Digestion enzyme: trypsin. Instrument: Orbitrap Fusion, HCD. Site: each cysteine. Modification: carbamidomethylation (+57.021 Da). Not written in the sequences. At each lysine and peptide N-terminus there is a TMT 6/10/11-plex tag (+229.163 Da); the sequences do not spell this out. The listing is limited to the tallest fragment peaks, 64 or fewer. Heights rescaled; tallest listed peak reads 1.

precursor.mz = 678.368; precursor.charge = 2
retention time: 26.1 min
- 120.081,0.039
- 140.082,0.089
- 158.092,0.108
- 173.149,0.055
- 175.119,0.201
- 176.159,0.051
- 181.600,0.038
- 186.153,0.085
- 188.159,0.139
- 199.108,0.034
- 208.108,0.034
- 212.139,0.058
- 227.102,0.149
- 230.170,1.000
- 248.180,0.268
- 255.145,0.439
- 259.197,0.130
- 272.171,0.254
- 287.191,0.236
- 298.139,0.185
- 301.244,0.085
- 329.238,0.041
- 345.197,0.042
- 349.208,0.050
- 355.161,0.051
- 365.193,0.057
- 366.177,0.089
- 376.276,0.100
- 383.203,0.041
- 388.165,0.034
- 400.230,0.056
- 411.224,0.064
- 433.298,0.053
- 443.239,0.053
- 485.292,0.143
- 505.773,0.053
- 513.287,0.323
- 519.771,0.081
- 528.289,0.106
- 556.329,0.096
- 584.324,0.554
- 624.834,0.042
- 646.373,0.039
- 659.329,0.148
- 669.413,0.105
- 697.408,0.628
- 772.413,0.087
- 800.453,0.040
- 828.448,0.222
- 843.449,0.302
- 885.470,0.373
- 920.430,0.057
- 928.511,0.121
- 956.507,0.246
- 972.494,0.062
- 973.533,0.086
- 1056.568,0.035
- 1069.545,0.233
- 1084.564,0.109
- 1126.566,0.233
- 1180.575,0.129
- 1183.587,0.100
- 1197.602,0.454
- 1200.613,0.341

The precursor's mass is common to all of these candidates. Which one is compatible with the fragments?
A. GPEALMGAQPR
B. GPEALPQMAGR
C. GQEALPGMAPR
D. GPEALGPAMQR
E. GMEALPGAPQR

Option A, GPEALMGAQPR.

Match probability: 0.99
What each peak is: 230.170 cleaved tag, 697.408 b5, 584.324 b4, 255.145 y2-NH3, 885.470 b7, 513.287 b3, 843.449 y8, 272.171 y2, 956.507 b8, 287.191 b1, 1069.545 y10, 828.448 b6, 175.119 y1, 298.139 internal PEA, 227.102 internal PE, 659.329 y6, 485.292 a3, 259.197 a1, 928.511 a8, 1084.564 b9, 158.092 y1-NH3, 528.289 y5, 669.413 a5, 556.329 a4, 772.413 y7, 411.224 internal PEAL, 972.494 y9, 400.230 y3, 383.203 y3-NH3, 800.453 a6, 1056.568 a9, 199.108 internal PE-CO, 388.165 internal MGAQ